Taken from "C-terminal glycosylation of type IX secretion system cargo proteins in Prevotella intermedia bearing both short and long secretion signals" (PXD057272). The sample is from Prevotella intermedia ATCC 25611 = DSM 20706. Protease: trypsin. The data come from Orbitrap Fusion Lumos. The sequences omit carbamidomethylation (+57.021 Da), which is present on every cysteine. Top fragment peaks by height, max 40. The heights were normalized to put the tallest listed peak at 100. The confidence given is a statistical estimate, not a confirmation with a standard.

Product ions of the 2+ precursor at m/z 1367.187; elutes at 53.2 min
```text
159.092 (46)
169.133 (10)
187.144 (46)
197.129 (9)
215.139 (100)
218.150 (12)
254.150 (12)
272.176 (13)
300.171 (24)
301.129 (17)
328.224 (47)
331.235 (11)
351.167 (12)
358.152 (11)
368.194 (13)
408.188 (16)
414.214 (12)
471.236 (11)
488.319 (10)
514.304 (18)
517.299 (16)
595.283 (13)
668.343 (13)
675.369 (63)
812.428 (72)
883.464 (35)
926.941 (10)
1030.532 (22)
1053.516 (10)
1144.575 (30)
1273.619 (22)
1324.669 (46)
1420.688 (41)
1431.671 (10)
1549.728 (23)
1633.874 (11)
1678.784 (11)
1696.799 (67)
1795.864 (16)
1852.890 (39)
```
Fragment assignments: [(215.139, "b2"), (812.428, "y8"), (1696.799, "y15"), (675.369, "y7"), (328.224, "b3"), (187.144, "a2"), (159.092, "imm(W)"), (1420.688, "y13"), (1852.890, "y17"), (883.464, "y9"), (1144.575, "y11"), (300.171, "LW internal"), (1549.728, "y14"), (1030.532, "y10"), (1273.619, "y12"), (514.304, "b4"), (301.129, "WN internal"), (517.299, "y5"), (1795.864, "y16"), (368.194, "NGPV internal"), (272.176, "LW-CO internal"), (668.343, "b6-NH3"), (218.150, "y2"), (254.150, "GPV internal"), (414.214, "LWN internal"), (471.236, "LWNG internal"), (1678.784, "y15-H2O"), (358.152, "WNG internal"), (331.235, "y3"), (926.941, "y17^2+"), (1053.516, "y20^2+"), (197.129, "b2-H2O")]
First choice: TILWNGPVGVFEFENFAHGTGEIAK
Confidence: 0.99
Could also be: nothing close
Mods: none | Elemental formula: C128H185N31O36 | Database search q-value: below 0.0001 | Organism: Prevotella intermedia | Precursor neutral mass: 2732.359 Da